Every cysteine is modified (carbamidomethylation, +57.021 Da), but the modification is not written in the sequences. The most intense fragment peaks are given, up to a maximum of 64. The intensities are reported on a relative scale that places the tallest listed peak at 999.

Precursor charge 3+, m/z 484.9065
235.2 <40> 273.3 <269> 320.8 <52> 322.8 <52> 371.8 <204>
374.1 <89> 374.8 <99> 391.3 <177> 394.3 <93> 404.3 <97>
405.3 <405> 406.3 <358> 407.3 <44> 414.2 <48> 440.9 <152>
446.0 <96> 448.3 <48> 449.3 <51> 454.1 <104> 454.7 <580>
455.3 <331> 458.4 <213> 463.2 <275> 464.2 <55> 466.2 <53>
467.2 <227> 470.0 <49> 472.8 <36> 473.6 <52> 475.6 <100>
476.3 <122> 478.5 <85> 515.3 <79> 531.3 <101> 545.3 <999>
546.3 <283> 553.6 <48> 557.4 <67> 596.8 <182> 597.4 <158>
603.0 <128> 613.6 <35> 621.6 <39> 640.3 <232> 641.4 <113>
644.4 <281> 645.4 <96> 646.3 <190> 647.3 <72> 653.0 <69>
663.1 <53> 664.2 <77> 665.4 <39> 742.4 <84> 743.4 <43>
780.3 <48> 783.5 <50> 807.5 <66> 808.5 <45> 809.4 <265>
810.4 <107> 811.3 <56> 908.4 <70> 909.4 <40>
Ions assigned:
ion	m/z
y_4	448.3
y_5	545.3
y_5(2+)	273.3
y_6	644.4
y_6(2+)	322.8
y_7	807.5
y_7(2+)	404.3
y_8(2+)	470.0
y_11(2+)	663.1
b_4	515.3
b_5	646.3
b_6	809.4
b_6(2+)	405.3
b_7	908.4
b_7(2+)	454.7
y_5 M+1	546.3
y_6 M+1	645.4
b_5 M+1	647.3
y_7 M+1	808.5
b_6 M+1	810.4
b_7 M+1	909.4
Peptide: KEEQMYVPPGFK (95%)
Formula: C67H101N15O19S | Calculated monoisotopic mass: 1451.7119 Da | Matched intensity: 47% | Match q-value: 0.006 | Organism: Chlamydomonas reinhardtii | Neutral mass: 1451.698 Da | Order taken from the database: E2-Q4, P9-K12

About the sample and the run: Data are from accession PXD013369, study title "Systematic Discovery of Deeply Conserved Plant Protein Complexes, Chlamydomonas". Organism: Chlamydomonas reinhardtii. The sample: run type: fraction series; strain: UTEX 2337 (cell wall-less); material: whole cells; extract: nuclear extract (CelLytic PN kit); method: size exclusion fractionation (BioSep-SEC-s4000), Orbitrap Fusion; fraction: 34. The digestion used trypsin. Fragment masses are of low resolution, good to about 0.5 m/z.